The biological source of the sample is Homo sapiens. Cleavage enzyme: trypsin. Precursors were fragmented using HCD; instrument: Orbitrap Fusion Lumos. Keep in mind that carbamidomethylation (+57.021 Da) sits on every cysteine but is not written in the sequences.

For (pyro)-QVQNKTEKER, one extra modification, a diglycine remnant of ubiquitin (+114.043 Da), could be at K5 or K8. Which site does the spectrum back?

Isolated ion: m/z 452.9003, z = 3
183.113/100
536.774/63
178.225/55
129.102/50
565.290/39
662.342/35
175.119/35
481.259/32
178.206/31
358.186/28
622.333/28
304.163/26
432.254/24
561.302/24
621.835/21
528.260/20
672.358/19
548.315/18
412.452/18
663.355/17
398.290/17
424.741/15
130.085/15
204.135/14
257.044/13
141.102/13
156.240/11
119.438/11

The peptide is (pyro)-QVQNK(gg)TEKER; the site is K5. There is a fit between y3 at 432.254, y4 at 561.302 and y5 at 662.342 and K5, and none between y3 at 432.254, y4 at 561.302 and y5 at 662.342 and K8.

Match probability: 99%
Annotated peaks: 175.119 (y1), 183.113 (a2), 304.163 (y2), 432.254 (y3), 561.302 (y4), 565.290 (y8-NH3 2+), 662.342 (y5)